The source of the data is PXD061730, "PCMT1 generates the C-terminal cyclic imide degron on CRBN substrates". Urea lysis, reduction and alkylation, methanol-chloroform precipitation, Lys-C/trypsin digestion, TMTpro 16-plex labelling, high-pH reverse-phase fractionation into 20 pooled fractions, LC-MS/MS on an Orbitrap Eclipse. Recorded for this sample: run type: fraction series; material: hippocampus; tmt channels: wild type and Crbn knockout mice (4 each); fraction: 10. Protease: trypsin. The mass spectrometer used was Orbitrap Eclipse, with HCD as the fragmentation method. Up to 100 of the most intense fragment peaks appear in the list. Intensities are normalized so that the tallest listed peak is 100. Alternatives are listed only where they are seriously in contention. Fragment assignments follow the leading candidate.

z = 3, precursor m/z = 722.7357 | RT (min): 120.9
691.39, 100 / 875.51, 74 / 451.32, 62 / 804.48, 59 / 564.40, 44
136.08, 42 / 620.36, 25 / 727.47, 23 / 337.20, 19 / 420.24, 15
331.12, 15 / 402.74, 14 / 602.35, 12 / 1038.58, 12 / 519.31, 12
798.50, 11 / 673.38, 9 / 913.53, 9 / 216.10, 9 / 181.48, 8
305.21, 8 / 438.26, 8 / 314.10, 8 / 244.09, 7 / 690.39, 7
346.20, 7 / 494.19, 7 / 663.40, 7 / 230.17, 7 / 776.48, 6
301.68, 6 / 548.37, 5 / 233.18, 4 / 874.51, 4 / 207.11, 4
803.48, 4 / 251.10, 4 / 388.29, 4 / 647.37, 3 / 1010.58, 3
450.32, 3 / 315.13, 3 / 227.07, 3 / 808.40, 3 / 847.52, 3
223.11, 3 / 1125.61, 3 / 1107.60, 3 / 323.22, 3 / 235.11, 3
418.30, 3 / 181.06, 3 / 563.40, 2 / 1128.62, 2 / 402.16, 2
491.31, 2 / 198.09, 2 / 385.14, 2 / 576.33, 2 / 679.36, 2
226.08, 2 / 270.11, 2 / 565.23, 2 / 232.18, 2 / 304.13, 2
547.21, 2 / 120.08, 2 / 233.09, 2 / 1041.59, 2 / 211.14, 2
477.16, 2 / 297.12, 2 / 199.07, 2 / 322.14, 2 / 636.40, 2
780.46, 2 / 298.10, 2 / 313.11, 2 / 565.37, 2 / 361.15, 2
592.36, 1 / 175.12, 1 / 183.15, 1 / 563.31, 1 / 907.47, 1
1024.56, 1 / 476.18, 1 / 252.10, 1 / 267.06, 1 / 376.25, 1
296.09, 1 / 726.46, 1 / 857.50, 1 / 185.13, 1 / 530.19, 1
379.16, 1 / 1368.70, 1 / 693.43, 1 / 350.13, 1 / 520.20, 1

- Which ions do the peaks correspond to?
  {"691.39": "b4", "875.51": "b6", "451.32": "y1", "804.48": "b5", "564.40": "y2", "136.08": "imm. Y", "620.36": "b3", "727.47": "y3", "420.24": "b1", "331.12": "internal-SQD", "602.35": "b3-H2O", "1038.58": "b7", "519.31": "b2", "798.50": "y4", "673.38": "b4-H2O", "913.53": "y5", "216.10": "internal-SQ", "305.21": "cleaved tag", "244.09": "internal-QD", "494.19": "internal-YSQD", "663.40": "a4", "776.48": "a5", "207.11": "internal-AY-CO", "251.10": "internal-YS", "1010.58": "a7", "315.13": "internal-QDA", "847.52": "a6", "223.11": "internal-YS-CO", "1125.61": "b8", "1107.60": "b8-H2O", "235.11": "internal-AY", "1128.62": "y7", "402.16": "internal-SQDA", "491.31": "a2", "198.09": "internal-SQ-H2O", "304.13": "internal-AYS-H2O", "233.09": "internal-YS-H2O", "1041.59": "y6", "322.14": "internal-AYS", "313.11": "internal-SQD-H2O", "361.15": "internal-YSQ-H2O", "592.36": "a3", "1024.56": "y6-NH3", "857.50": "b6-H2O", "185.13": "internal-AL", "379.16": "internal-YSQ", "1368.70": "b10", "350.13": "internal-DAY"}

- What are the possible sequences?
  {"[+304.2071]-DVTALAYSQDAYLK[+304.2071]": 0.99}

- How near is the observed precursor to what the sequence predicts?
  The error is -0.6 ppm relative to the theoretical m/z of 722.7361.